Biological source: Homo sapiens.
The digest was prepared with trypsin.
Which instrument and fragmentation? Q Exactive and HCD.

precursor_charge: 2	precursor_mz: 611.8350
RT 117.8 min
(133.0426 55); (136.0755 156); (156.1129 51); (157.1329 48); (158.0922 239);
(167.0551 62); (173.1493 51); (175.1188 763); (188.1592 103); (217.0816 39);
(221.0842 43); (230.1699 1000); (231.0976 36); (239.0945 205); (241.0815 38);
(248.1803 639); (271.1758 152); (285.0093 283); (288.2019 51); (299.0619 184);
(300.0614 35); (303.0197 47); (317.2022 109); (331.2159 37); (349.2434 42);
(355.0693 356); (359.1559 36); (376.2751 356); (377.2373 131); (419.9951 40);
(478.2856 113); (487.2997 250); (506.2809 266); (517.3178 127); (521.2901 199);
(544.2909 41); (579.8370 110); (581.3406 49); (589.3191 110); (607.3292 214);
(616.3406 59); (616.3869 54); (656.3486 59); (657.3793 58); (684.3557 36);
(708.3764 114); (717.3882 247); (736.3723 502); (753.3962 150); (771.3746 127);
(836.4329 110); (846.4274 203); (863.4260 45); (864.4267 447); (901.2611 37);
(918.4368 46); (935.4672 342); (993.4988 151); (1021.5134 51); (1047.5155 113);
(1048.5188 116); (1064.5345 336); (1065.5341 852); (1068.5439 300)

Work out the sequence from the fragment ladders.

Precursor at m/z 611.8350 and 2+, hence neutral mass 1221.655 Da.

y series, C-terminal end first, starting from the mass of water plus a proton (19.018):
y1 175.1188: +156.1010 = R
y2 288.2019: +113.0831 = L/I
y4 487.2997: +199.0978 = a gap (could be A + Q, in either order)
y5 616.3406: +129.0409 = E
y6 717.3882: +101.0476 = T
y7 846.4274: +129.0392 = E
Last y -> MH+ (whole peptide): 376.24 = F with the terminal +229.16

The b-ion series, read from the N-terminus, with a start of 1.007 (one proton):
b1 377.2373: +376.2300 = F with the terminal +229.16
b2 506.2809: +129.0436 = E
b3 607.3292: +101.0483 = T
b4 736.3723: +129.0431 = E
b5 864.4267: +128.0544 = Q
b6 935.4672: +71.0405 = A
Interval from the last b ion to the full peptide (MH+ less H2O): 269.18 = a gap (could be L/I + R, in either order)

Record: peptide (+229.16)-FETEQALR, matched; mass 1221.656 Da, calculated. These steps cannot tell L from I.

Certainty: 99%
Peaks accounted for: [(175.12, "y1+"), (288.20, "y2+"), (487.30, "y4+"), (616.34, "y5+"), (717.39, "y6+"), (846.43, "y7+"), (377.24, "b1+"), (506.28, "b2+"), (607.33, "b3+"), (736.37, "b4+"), (864.43, "b5+"), (935.47, "b6+"), (158.09, "y1-NH3+"), (271.18, "y2-NH3+"), (589.32, "b3-H2O+"), (918.44, "b6-NH3+"), (349.24, "a1+"), (478.29, "a2+"), (708.38, "a4+"), (836.43, "a5+"), (359.16, "int. TEQ"), (230.17, "intact tag")]